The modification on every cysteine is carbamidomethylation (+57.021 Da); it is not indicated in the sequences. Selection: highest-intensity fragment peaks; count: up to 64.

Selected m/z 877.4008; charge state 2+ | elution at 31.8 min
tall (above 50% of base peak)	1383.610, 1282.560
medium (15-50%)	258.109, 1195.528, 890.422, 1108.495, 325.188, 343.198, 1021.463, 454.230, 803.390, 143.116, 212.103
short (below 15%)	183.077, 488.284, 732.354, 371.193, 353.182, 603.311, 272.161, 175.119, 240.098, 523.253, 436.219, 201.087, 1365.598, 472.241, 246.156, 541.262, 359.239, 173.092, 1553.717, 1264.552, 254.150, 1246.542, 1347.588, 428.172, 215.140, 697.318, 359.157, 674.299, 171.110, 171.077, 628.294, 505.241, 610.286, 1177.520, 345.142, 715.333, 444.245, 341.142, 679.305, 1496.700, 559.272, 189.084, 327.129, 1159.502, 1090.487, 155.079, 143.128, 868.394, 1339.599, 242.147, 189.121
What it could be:
* EAGITSSSMSAEDELAR	99%
Modified residues: none | Calculated monoisotopic mass: 1752.7836 Da | Bonds covered: 15 of 16 | From protein: PspA/IM30 family protein (GPY51_15470, A0A6L9JN24) | Location: 207-223 | Taxon: Photorhabdus laumondii
Peak labels:
- y1, 175.119
- y2, 246.156
- y3, 359.239
- y4, 488.284
- y5, 603.311
- y6, 732.354
- y7, 803.390
- y8, 890.422
- y9, 1021.463
- y10, 1108.495
- y11, 1195.528
- y12, 1282.560
- y13, 1383.610
- y14, 1496.700
- y15, 1553.717
- b2, 201.087
- b3, 258.109
- b4, 371.193
- b5, 472.241
- b6, 559.272
- y10-H2O, 1090.487
- y11-H2O, 1177.520
- y12-H2O, 1264.552
- y13-H2O, 1365.598
- b2-H2O, 183.077
- b3-H2O, 240.098
- b4-H2O, 353.182
- b5-H2O, 454.230
- b6-H2O, 541.262
- b7-H2O, 628.294
- b8-H2O, 715.333
- a2, 173.092
- a4, 343.198
- a5, 444.245
- parent-H2O(2+), 868.394
- GI-CO internal, 143.116
- TS-H2O internal, 171.077
- GI internal, 171.110
- TS internal, 189.084
- IT internal, 215.140
- AGI internal, 242.147
- GIT-H2O internal, 254.150
- GIT internal, 272.161

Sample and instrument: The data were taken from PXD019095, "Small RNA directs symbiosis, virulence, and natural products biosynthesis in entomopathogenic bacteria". In terms of species, the sample is from Photorhabdus laumondii. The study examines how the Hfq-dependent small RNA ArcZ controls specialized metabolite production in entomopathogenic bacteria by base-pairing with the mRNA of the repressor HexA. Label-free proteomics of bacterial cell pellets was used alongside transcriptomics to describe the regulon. Digestion: trypsin. The instrument used was Q Exactive.